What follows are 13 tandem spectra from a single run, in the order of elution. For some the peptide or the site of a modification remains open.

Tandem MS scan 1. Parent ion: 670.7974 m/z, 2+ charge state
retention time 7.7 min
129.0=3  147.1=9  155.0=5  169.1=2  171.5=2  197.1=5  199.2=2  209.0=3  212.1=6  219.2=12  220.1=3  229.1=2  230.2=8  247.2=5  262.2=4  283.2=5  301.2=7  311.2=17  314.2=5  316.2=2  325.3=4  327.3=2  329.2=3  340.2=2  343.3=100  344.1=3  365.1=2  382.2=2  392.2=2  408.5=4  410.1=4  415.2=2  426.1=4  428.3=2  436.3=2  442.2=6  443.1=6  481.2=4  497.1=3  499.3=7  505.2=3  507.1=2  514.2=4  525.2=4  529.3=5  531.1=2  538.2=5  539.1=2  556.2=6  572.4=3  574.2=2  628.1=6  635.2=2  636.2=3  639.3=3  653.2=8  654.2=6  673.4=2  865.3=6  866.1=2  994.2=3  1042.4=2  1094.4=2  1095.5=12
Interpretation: M[Oxidation]VTETEETQEK
Match probability: 0.90
Could also be: none
Fragment annotation: y1-18 at 129.0, y1 at 147.1, a2 at 219.2, b2-18 at 229.1, b2 at 247.2, y4 at 505.2, y9 at 1094.4

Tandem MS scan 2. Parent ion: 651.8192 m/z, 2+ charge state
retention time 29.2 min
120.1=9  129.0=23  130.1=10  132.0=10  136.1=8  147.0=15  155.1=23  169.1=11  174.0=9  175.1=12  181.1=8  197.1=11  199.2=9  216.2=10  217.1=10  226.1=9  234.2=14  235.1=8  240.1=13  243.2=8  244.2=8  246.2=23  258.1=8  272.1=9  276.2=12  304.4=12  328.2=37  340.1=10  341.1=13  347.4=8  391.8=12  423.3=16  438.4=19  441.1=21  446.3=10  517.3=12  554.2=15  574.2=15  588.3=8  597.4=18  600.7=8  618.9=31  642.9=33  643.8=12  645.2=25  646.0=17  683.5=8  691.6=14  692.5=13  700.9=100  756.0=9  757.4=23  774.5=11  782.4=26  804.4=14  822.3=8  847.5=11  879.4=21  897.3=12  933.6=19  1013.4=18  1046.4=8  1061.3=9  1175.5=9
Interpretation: EC[Carbamidomethyl]SSLEHLLSK
Match probability: 0.90
Could also be: none
Fragment annotation: y1-18 at 129.0, y1 at 147.0, y2-18 at 216.2, y2 at 234.2, b2-18 at 272.1, y3 at 347.4, y5 at 597.4, precursor-18^2 at 642.9, y7-17 at 822.3, y9 at 1013.4

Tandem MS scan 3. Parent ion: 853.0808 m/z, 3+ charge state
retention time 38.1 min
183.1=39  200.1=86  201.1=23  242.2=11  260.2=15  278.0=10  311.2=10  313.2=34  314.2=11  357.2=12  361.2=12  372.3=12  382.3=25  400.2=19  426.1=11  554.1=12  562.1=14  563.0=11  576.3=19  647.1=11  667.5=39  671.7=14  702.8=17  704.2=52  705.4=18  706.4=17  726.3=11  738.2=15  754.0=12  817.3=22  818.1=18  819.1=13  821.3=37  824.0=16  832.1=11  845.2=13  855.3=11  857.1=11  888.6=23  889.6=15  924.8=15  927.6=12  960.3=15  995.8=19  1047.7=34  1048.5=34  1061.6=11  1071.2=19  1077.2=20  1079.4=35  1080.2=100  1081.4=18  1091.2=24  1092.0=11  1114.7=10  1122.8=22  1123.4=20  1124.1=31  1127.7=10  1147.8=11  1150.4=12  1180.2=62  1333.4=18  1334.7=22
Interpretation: AQLSPAAAAGHC[Carbamidomethyl]SWNM[Oxidation]ALGGGTATLK
Match probability: 0.90
Could also be: none
Fragment annotation: b2-17 at 183.1, b2 at 200.1, y2-18 at 242.2, y2 at 260.2, b3 at 313.2, y3 at 361.2, b4-18 at 382.3, b4 at 400.2, y7 at 647.1, y8 at 704.2, y8 M+1 at 705.4, y9 at 817.3, b10-17 at 821.3, y10 at 888.6, y10 M+1 at 889.6, y18^2 at 924.8, b18^2 at 927.6, y19^2 at 960.3, y20^2 at 995.8, y22^2 at 1079.4, y23^2 at 1123.4

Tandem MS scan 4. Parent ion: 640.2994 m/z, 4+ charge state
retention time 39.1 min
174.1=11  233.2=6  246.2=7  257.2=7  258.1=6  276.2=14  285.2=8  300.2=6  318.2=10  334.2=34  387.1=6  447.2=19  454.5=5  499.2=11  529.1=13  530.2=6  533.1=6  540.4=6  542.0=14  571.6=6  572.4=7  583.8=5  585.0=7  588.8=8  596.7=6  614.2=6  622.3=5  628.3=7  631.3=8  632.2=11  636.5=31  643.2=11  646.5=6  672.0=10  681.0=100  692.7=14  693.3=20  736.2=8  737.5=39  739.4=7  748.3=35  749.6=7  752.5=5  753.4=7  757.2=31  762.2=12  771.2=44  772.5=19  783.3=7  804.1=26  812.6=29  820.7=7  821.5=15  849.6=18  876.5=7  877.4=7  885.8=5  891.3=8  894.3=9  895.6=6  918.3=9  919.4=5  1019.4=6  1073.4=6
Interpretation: HFEDLEFQQLEHESRLDEEK
Match probability: 0.99
Could also be: none
Fragment annotation: a2 at 257.2, y2 at 276.2, b2 at 285.2, y3-18 at 387.1, b4 at 529.1, b4 M+1 at 530.2, y10^2 at 636.5, y11^2 at 693.3, y12^2 at 757.2, b6 at 771.2, y14^2 at 894.3, b7 at 918.3, b7 M+1 at 919.4

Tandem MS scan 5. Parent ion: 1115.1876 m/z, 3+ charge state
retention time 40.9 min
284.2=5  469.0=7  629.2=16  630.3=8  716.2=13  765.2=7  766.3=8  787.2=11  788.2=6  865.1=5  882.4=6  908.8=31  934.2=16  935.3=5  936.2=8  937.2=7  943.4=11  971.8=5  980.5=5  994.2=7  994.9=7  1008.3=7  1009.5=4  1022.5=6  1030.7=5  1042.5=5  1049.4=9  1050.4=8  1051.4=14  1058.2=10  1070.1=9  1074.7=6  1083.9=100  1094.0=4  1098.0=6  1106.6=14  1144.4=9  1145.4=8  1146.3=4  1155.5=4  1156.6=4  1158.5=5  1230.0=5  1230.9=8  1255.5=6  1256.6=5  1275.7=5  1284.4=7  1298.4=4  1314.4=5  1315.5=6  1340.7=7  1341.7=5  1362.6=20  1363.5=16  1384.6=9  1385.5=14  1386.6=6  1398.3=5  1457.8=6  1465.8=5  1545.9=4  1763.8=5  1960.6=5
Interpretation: RYC[Carbamidomethyl]INSAALSFTPADSSGTAEGGSGVASPAQADK
Match probability: 0.90
Could also be: none
Fragment annotation: y6 at 629.2, y6 M+1 at 630.3, y7 at 716.2, a6 at 766.3, y8 at 787.2, y8 M+1 at 788.2, b8 at 936.2, y10 at 943.4, y22^2 at 980.5, b9 at 1049.4, y13 at 1144.4, y13 M+1 at 1145.4, b25^2 at 1230.0, y28^2 at 1275.7, b27^2 at 1314.4, b12 at 1384.6

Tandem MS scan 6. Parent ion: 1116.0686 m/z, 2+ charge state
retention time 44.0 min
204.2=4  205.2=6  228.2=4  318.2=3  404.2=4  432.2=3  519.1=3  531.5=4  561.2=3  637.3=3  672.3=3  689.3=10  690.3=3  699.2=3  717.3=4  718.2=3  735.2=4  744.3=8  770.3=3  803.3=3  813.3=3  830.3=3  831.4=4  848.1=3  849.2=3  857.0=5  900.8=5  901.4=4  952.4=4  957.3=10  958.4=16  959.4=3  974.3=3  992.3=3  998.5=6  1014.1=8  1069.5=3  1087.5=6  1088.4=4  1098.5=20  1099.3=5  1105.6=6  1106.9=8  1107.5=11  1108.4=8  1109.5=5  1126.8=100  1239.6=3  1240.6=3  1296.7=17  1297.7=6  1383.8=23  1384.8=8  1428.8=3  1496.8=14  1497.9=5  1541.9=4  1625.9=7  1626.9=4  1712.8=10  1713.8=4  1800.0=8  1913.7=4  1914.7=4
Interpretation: GFLNSSELSGLPAGPDREGSLK
Match probability: 0.99
Could also be: none
Fragment annotation: b2 at 205.2, b3 at 318.2, b4 at 432.2, b5 at 519.1, y6-17 at 672.3, y6 at 689.3, y6 M+1 at 690.3, b7-18 at 717.3, b7 at 735.2, b8-18 at 830.3, b8-17 at 831.4, y17^2 at 857.0, y8 at 901.4, y19^2 at 957.3, y9 at 958.4, y9 M+1 at 959.4, b10 at 992.3, y20^2 at 1014.1, b11 at 1105.6, y11 at 1126.8, y12 at 1239.6, y13 at 1296.7, y13 M+1 at 1297.7, y14 at 1383.8, y14 M+1 at 1384.8, y15 at 1496.8, y15 M+1 at 1497.9, y16 at 1625.9, y16 M+1 at 1626.9, y17 at 1712.8, y17 M+1 at 1713.8, y18 at 1800.0

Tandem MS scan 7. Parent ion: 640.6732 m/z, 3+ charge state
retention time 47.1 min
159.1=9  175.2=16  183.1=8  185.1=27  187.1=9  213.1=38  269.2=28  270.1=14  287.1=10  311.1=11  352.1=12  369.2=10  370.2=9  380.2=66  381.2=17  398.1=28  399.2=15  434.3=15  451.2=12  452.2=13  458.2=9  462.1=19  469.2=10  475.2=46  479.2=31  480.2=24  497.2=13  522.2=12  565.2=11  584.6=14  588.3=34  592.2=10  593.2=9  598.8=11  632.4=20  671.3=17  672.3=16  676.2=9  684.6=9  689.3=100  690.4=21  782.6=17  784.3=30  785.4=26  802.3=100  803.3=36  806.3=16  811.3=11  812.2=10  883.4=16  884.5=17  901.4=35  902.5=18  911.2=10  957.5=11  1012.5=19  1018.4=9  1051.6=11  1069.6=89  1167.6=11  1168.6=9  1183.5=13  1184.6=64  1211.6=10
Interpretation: VSLGPVSYVLVDSEDGRK
Match probability: 0.99
Could also be: none
Fragment annotation: a2 at 159.1, b2 at 187.1, b9^2 at 452.2, y4-17 at 458.2, y4 at 475.2, y14^3 at 522.2, y12^2 at 684.6, y14^2 at 782.6, y7 at 806.3, y15^2 at 811.3, b9-18 at 884.5, y17^2 at 911.2, y9 at 1018.4

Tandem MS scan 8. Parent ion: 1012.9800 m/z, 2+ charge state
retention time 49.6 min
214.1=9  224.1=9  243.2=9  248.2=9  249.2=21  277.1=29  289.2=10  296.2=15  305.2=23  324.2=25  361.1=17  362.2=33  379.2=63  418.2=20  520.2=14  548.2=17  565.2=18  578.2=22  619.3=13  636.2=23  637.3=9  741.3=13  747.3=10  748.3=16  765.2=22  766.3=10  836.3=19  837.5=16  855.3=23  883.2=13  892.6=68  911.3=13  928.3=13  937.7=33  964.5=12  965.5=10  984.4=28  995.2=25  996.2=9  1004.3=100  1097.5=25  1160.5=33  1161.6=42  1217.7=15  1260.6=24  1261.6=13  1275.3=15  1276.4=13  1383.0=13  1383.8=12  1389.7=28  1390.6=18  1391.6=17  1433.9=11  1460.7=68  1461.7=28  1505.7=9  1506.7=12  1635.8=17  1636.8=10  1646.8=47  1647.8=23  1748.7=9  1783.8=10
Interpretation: QLHWAEYIENYC[Carbamidomethyl]LGTK
Match probability: 0.99
Could also be: none
Fragment annotation: a2 at 214.1, b2-18 at 224.1, y2 at 248.2, y3 at 305.2, b3-17 at 362.2, b3 at 379.2, y4 at 418.2, b4-17 at 548.2, b4 at 565.2, y5 at 578.2, b5-17 at 619.3, b5 at 636.2, b5 M+1 at 637.3, y6 at 741.3, b6-18 at 747.3, b6-17 at 748.3, b6 at 765.2, b6 M+1 at 766.3, y7 at 855.3, y14^2 at 892.6, b7 at 928.3, y8 at 984.4, precursor-18^2 at 1004.3, y9 at 1097.5, y10 at 1260.6, y10 M+1 at 1261.6, y11 at 1389.7, y11 M+1 at 1390.6, y12 at 1460.7, y12 M+1 at 1461.7, y13 at 1646.8, y13 M+1 at 1647.8, y14 at 1783.8

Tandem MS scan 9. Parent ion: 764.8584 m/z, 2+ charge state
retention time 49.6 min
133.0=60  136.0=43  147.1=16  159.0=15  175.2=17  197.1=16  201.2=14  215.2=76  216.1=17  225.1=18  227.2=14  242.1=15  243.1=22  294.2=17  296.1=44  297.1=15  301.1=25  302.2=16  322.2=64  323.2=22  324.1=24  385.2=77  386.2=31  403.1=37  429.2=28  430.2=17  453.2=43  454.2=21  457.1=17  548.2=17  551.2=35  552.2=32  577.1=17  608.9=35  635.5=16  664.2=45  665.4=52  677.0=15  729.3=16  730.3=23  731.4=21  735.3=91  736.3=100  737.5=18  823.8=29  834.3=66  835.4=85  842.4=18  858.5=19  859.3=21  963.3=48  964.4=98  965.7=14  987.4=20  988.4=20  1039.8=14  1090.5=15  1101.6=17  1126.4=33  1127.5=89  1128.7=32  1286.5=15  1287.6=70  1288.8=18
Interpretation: EIC[Carbamidomethyl]YEVALNDFR
Match probability: 0.99
Could also be: none
Fragment annotation: imm(Y) at 136.0, b2-18 at 225.1, b2 at 243.1, y2 at 322.2, b3 at 403.1, b4-18 at 548.2, y4 at 551.2, y5 at 664.2, y6 at 735.3, y7 at 834.3, y8 at 963.3, y9 at 1126.4, y10 at 1286.5

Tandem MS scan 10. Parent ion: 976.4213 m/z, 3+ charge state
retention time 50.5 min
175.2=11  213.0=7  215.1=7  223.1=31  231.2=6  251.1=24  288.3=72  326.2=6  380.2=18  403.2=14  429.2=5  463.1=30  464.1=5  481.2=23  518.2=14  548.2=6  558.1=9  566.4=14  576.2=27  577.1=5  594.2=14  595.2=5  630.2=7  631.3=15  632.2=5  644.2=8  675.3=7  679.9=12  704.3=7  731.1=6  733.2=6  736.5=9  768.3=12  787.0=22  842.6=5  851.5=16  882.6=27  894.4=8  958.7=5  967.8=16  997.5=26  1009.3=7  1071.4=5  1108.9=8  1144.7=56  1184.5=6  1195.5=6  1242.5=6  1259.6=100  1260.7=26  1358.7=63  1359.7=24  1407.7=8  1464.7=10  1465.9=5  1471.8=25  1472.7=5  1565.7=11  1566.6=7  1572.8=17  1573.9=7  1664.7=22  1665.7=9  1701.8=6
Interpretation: M[Oxidation]SAQESTPIMNGVTGPDGEDYSPWADR
Match probability: 0.75
Could also be: MSAQESTPIM[Oxidation]NGVTGPDGEDYSPWADR (0.15)
Fragment annotation (best match): y1 at 175.2, b9^2 at 481.2, y5 at 644.2, y12^2 at 704.3, y7 at 894.4, y8 at 1009.3, y10 at 1195.5, y12 at 1407.7, y13 at 1464.7, y13 M+1 at 1465.9, y14 at 1565.7, y14 M+1 at 1566.6, y15 at 1664.7, y15 M+1 at 1665.7

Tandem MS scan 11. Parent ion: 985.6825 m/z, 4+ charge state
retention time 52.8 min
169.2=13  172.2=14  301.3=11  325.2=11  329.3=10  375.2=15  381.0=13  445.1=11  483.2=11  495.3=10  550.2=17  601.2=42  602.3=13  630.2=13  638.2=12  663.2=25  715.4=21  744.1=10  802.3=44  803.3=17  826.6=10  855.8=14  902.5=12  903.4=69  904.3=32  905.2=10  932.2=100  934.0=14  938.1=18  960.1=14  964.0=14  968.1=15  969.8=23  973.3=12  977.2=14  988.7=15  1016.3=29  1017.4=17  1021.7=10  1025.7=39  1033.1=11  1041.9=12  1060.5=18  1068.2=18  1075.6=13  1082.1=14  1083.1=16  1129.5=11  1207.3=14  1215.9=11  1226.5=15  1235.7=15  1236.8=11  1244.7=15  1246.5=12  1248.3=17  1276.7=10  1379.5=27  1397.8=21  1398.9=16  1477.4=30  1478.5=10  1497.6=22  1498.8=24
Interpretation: QAEGNFDPSC[Carbamidomethyl]C[Carbamidomethyl]FTIYHGNHMESLDLITSNPEEAR
Match probability: 0.90
Could also be: none
Fragment annotation: y5^2 or a3 at 301.3, b3 at 329.3, y3 at 375.2, b5-17 at 483.2, y5 at 601.2, y5 M+1 at 602.3, b6-17 at 630.2, y6 at 715.4, y7 at 802.3, y7 M+1 at 803.3, y8 at 903.4, y8 M+1 at 904.3, y9 at 1016.3, y9 M+1 at 1017.4, y19^2 at 1075.6, y10 at 1129.5, y11 at 1244.7, b11-18 or b21^2 at 1248.3, y25^2 at 1497.6

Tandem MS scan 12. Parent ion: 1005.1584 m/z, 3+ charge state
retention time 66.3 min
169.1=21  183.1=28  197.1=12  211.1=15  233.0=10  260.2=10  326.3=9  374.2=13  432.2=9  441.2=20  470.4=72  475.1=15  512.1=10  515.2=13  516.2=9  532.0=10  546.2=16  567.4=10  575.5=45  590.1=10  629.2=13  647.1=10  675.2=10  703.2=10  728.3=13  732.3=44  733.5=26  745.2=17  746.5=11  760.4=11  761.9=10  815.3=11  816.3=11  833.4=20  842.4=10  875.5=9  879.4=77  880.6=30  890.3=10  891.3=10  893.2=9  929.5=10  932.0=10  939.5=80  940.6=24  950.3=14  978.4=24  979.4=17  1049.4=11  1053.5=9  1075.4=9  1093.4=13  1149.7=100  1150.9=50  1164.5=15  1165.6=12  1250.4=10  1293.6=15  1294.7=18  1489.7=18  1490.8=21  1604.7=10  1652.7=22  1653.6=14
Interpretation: SSTGSISNVLFSTQDPVEDAVFGEATNLK
Match probability: 0.99
Could also be: none
Fragment annotation: y2 at 260.2, y3 at 374.2, y4 at 475.1, b6-18 at 515.2, y5 at 546.2, y6 at 675.2, y7 at 732.3, y14^2 at 745.2, b9-18 at 815.3, b9 at 833.4, y8 at 879.4, y8 M+1 at 880.6, y9 at 978.4, y9 M+1 at 979.4, y10 at 1049.4, b11-18 at 1075.4, b11 at 1093.4, y11 at 1164.5, y11 M+1 at 1165.6, y12 at 1293.6, y14 at 1489.7, y15 at 1604.7

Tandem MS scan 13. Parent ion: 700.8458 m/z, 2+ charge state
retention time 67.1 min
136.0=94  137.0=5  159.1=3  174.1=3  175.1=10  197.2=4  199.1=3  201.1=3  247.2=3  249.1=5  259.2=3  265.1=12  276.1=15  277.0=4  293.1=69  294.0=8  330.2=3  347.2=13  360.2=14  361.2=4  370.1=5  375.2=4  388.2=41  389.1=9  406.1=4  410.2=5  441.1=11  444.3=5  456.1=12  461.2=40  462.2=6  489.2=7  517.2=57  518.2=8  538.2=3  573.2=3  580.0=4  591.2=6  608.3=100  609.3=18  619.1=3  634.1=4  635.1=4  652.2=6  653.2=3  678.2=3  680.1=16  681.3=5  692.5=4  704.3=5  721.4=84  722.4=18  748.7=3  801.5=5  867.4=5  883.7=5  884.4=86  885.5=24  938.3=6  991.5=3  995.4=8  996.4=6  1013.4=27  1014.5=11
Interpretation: [Gln->pyro-Glu]-QLYEYLFNATR
Match probability: 0.99
Could also be: none
Fragment annotation: imm(Y) at 136.0, y1 at 175.1, a2 at 197.2, y2-17 at 259.2, y2 at 276.1, y3-17 at 330.2, y3 at 347.2, a3 at 360.2, b3-18 at 370.1, b3 at 388.2, b3 M+1 at 389.1, y4 at 461.2, y4 M+1 at 462.2, a4 at 489.2, b4 at 517.2, b4 M+1 at 518.2, y5-17 at 591.2, y5 at 608.3, y5 M+1 at 609.3, a5 at 652.2, b5 at 680.1, b5 M+1 at 681.3, y6-17 at 704.3, y6 at 721.4, y6 M+1 at 722.4, y7-17 at 867.4, y7 at 884.4, y7 M+1 at 885.5, y8-18 at 995.4, y8 at 1013.4, y8 M+1 at 1014.5

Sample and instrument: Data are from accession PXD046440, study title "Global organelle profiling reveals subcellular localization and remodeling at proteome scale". The study's record names Homo sapiens and Human coronavirus OC43. The sample: strain: HEK293; material: cells. Digestion: trypsin. Instrument: Orbitrap Fusion Lumos, HCD. Fragment masses are of low resolution, good to about 0.5 m/z.